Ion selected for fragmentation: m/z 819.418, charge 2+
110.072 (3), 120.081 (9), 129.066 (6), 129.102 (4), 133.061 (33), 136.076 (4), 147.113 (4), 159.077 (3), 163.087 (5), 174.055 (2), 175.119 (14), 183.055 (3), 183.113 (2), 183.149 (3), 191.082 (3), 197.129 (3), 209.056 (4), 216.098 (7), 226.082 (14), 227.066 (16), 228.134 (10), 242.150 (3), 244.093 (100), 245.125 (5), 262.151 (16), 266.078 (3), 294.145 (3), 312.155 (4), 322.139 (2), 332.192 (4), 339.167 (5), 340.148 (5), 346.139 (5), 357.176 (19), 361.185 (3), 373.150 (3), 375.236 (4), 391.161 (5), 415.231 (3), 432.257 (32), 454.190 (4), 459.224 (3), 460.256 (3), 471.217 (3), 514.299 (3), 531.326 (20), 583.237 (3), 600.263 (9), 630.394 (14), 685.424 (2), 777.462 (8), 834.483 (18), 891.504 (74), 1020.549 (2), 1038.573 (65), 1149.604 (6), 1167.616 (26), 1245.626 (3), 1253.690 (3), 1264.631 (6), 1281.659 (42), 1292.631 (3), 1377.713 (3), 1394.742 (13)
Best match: DQLNEFGGFVVGLSR [confident]
PTMs: none
Monoisotopic mass: 1636.8209 Da
Measured neutral mass: 1636.821 Da
Residues whose order the peaks leave open: D1-Q2
Fragment assignments: 175.119 (y1 +R); 262.151 (y2 +S); 375.236 (y3 +L); 432.257 (y4 +G); 531.326 (y5 +V); 630.394 (y6 +V); 777.462 (y7 +F); 834.483 (y8 +G); 891.504 (y9 +G); 1038.573 (y10 +F); 1167.616 (y11 +E); 1281.659 (y12 +N); 1394.742 (y13 +L); 244.093 (b2 +DQ); 357.176 (b3 +L); 471.217 (b4 +N); 600.263 (b5 +E); 245.125 (y2-NH3); 415.231 (y4-NH3); 514.299 (y5-NH3); 1149.604 (y11-H2O); 1264.631 (y12-NH3); 1377.713 (y13-NH3); 226.082 (b2-H2O); 227.066 (b2-NH3); 339.167 (b3-H2O); 340.148 (b3-NH3); 454.190 (b4-NH3); 583.237 (b5-NH3); 216.098 (a2); 228.134 (internal-LN); 242.150 (internal-QL); 361.185 (internal-GGFV); 373.150 (internal-NEF-H2O); 391.161 (internal-NEF); 120.081 (imm. F)

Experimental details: The study's record names Spodoptera frugiperda and Trichoplusia ni. Digest: trypsin. Multiply charged fragments may be listed at their singly charged m/z, since the data were charge-deconvoluted.